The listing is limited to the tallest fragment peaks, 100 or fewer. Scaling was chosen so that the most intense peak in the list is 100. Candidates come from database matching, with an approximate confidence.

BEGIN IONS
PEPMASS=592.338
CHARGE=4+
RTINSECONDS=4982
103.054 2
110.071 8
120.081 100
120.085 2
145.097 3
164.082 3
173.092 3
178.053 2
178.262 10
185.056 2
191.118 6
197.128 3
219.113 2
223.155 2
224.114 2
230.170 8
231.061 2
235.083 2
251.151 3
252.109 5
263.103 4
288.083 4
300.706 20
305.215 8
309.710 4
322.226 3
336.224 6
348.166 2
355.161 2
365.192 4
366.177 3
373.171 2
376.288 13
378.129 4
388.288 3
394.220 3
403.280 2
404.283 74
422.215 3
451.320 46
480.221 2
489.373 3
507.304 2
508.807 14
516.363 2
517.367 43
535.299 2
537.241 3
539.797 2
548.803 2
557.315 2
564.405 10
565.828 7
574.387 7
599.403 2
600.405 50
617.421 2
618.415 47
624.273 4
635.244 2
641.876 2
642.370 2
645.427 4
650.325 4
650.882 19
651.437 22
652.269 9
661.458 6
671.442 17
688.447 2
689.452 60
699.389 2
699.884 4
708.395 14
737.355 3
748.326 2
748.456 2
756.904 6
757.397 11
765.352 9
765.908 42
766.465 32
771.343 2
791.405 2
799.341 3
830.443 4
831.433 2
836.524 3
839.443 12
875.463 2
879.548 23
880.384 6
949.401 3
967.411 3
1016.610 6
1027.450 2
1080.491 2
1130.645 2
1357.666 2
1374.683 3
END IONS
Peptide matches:
1) [TMTpro]-VITAFN[Deamidated]DGLNHLDSLK[TMTpro] (confidence 98%)
PTMs: a TMTpro tag on the N-terminus, deamidation on N6 and a TMTpro tag on K16 | Formula: C94[13C]14H174N22[15N]4O32 | Calculated mass: 2365.3139 Da | Explained intensity: 82% | Cleavages seen: 14 of 15 | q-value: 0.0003 | Precursor neutral mass: 2365.323 Da | Order not fixed by the main ion series: G8-L9
Marked peaks: y1 451.320, y2 564.405, y3 651.437, y4 766.465, y5 879.548, y6 1016.610, y6(2+) 508.807, y7 1130.645, y7(2+) 565.828, y9(2+) 650.882, y10(2+) 708.395, y11(2+) 765.908, y12(2+) 839.443, b1 404.283, b2 517.367, b3 618.415, b4 689.452, b5 836.524, y4-H2O 748.456, y7-NH3(2+) 557.315, y9-H2O(2+) 641.876, y9-NH3(2+) 642.370, y10-H2O(2+) 699.389, y10-NH3(2+) 699.884, y11-H2O(2+) 756.904, y11-NH3(2+) 757.397, y12-H2O(2+) 830.443, b3-H2O 600.405, b4-H2O 671.442, a1 376.288, a2 489.373, a4 661.458, int. TA-CO 145.097, int. TA 173.092, int. AF-CO 191.118, int. AF 219.113, int. HL-CO 223.155, int. NH-CO 224.114, int. N[Deamidated]D 231.061, int. HL 251.151, int. NH 252.109, int. FN[Deamidated] 263.103, int. N[Deamidated]DG 288.083, int. LNH 365.192, int. HLD 366.177, int. FN[Deamidated]D 378.129, int. GLNH 422.215, int. NHLD 480.221, imm(H) 110.071, imm(F) 120.081, tag ion 305.215

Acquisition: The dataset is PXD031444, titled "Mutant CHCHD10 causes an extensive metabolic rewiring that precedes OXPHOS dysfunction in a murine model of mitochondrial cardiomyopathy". This sample is of Mus musculus origin. Experimental condition: material: heart. Digestion was done with trypsin. Tandem mass spectra were obtained on Orbitrap Fusion Lumos by means of HCD fragmentation.